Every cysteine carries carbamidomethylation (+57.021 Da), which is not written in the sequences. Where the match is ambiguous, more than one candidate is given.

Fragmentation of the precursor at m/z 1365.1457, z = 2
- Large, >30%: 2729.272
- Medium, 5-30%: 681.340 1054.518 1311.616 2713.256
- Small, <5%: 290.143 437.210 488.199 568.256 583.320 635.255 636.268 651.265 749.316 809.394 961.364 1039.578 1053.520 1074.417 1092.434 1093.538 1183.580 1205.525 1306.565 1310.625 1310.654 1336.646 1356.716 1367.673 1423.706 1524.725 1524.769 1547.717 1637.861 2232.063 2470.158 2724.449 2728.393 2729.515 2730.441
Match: NFCVNNDDILTLQEPFQLMFDR, very high, 99%
Elemental formula: C120H181N31O38S2
Theoretical neutral mass: 2728.2625 Da
Matched intensity: 76%
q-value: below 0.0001
Precursor neutral mass: 2728.277 Da
Order taken from the database: N1-N5, D7-I9, P15-F16, D21-R22
Marked peaks: y2 290.143 | y3 437.210 | y4 568.256 | b5 635.255 | y5 681.340 | b6 749.316 | y6 809.394 | b8-H2O 961.364 | y8 1053.520 | y8 13C 1054.518 | b9-H2O 1074.417 | b9 1092.434 | b10 1205.525 | b11 1306.565 | y10 1310.625 | y11 1423.706 | y12 1524.769 | b13 1547.717 | y13 1637.861 | parent 2729.272

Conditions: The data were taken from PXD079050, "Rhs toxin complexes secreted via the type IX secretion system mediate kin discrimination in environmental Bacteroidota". Derived from Chryseobacterium nematophagum. The sample: material: culture supernatant (secreted proteins); genotype: wild type; time: overnight culture; extract: TCA precipitation. The sample was digested using trypsin. Instrument for these spectra: timsTOF HT.